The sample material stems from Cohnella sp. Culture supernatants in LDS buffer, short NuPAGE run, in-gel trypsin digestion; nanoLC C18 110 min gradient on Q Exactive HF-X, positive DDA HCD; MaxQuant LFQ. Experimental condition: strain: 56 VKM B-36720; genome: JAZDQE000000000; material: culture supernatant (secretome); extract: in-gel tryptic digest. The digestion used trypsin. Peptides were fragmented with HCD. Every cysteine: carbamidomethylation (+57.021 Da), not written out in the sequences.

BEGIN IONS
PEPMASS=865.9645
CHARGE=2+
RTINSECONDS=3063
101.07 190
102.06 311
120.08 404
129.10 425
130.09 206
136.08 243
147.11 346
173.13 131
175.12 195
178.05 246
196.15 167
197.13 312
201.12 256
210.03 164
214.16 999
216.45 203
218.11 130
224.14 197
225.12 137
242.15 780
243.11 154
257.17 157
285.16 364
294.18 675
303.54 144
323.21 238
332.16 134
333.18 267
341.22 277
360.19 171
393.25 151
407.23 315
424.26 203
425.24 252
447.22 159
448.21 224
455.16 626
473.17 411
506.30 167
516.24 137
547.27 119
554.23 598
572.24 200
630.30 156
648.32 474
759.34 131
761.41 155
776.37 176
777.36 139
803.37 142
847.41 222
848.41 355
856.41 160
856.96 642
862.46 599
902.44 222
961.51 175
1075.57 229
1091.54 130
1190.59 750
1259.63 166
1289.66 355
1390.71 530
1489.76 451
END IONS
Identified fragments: {"a2": 214.16, "b2": 242.15, "precursor-18^2": 856.96, "y13": 1390.71, "y6": 648.32, "y14": 1489.76, "y1-18": 129.10, "y12": 1289.66, "y1": 147.11, "imm. E": 102.06, "b3": 341.22, "y3": 333.18, "b4-17": 425.24, "b3-18": 323.21, "y4": 448.21, "y1-17": 130.09, "b4-18": 424.26, "b2-18": 224.14, "a1": 101.07, "y7": 761.41, "b2-17": 225.12, "y5": 547.27}
Plausible peptides:
1. QIVTIDNVSLTVDGEK, 99%
Mods: none | Formula: C74H127N19O28 | Calculated monoisotopic mass: 1729.9098 Da | Precursor error: +2.7 ppm | Explained intensity: 42% | Bonds covered: 9 of 15 | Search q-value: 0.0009 | Source protein: ATP-binding cassette domain-containing protein (KB449_04080, A0ABT6TBA8) | Precursor neutral mass: 1729.914 Da